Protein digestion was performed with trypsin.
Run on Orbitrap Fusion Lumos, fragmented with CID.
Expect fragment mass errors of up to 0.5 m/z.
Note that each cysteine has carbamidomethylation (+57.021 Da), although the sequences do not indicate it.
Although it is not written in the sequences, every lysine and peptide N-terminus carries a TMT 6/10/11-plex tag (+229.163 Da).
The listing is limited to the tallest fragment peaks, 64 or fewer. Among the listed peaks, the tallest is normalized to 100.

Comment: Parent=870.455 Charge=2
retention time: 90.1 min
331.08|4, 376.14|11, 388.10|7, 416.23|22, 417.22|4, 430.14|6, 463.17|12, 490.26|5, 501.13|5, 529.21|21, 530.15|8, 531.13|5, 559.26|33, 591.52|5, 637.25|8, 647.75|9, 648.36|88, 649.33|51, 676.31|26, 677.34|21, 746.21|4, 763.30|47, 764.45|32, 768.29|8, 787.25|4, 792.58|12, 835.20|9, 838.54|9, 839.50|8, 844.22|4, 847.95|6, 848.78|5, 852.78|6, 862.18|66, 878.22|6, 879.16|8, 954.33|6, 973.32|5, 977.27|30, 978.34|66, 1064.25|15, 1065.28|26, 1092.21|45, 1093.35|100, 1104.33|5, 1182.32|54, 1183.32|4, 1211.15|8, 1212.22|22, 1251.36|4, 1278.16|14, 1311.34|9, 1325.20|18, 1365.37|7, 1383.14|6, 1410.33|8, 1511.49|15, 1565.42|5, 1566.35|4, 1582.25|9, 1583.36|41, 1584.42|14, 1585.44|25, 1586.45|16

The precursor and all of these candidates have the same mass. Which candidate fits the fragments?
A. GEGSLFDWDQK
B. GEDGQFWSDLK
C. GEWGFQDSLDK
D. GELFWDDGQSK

D, GELFWDDGQSK. Per candidate, the matched b and y ions number 2 for A, 4 for B, 2 for C and 14 for D.

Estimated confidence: confident
Ions assigned: y1+ (376.14) | a2+ (388.10) | b2+ (416.23) | b2+ M+1 (417.22) | y2+ (463.17) | a3+ (501.13) | b3+ (529.21) | b3+ M+1 (530.15) | y4+ (648.36) | b4+ (676.31) | y5-NH3+ (746.21) | y5+ (763.30) | b5-H2O+ (844.22) | y6+ (878.22) | b6+ (977.27) | y7+ (1064.25) | b7+ (1092.21)